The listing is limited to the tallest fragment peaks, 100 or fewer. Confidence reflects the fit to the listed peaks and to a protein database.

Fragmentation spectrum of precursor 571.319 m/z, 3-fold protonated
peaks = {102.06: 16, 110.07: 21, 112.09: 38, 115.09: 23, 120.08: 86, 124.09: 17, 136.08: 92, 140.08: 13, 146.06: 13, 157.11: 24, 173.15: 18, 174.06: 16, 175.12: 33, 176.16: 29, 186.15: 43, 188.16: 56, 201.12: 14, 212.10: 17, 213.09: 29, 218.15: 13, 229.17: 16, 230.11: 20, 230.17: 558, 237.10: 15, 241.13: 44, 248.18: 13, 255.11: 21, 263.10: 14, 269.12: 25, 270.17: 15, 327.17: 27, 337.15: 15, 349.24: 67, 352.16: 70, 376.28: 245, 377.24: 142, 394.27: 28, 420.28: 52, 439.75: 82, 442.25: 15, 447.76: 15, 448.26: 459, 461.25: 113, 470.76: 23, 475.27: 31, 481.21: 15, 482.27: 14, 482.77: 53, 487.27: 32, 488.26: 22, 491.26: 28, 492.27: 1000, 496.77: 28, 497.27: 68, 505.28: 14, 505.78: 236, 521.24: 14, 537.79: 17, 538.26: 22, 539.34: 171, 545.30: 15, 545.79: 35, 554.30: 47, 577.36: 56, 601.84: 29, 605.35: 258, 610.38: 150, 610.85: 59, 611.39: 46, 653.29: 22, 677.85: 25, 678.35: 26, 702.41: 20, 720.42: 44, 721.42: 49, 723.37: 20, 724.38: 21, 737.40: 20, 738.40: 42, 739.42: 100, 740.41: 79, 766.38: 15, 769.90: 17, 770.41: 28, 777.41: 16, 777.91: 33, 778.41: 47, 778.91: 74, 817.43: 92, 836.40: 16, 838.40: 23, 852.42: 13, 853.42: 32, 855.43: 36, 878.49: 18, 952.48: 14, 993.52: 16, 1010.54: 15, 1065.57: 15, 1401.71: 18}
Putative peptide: [TMT6plex]-FDLPN[Deamidated]REAYK[TMT6plex]
Match confidence: almost certain, 99%
Calculated mass: 1710.9347 Da
Explained intensity: 70%
Bonds covered: 9 of 9
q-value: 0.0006
Neutral mass: 1710.935 Da
Ions assigned:
  102.06 imm E
  112.09 imm R-NH3
  120.08 imm F
  136.08 imm Y
  213.09 int. PN[Deamidated]
  230.17 whole tag
  270.17 y2^2+
  349.24 a1
  376.28 y1
  377.24 b1
  439.75 y5-NH3^2+
  448.26 y5^2+
  482.27 int. LPN[Deamidated]R
  487.27 b6^2+
  492.27 b2
  496.77 y6-H2O^2+
  497.27 y6-NH3^2+
  505.78 y6^2+
  539.34 y2
  545.30 y7-H2O^2+
  545.79 y7-NH3^2+
  554.30 y7^2+
  577.36 a3
  601.84 y8-H2O^2+
  605.35 b3
  610.38 y3
  610.85 y8^2+
  702.41 b4
  739.42 y4
  817.43 b5
  878.49 y5-NH3
  993.52 y6-NH3
  1010.54 y6

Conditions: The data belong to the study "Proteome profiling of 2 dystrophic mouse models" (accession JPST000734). Derived from Mus musculus. The sample: strain: C57BL/6 background; material: tibialis anterior muscle; health: mixed: healthy and Duchenne muscular dystrophy models; time: 80 weeks of age; multiplexed genotypes: wild type, mdx, mdx52 (3 mice each); fraction: IEF fraction 43. Protease for the digest: trypsin. Spectra were recorded on Q Exactive using HCD fragmentation.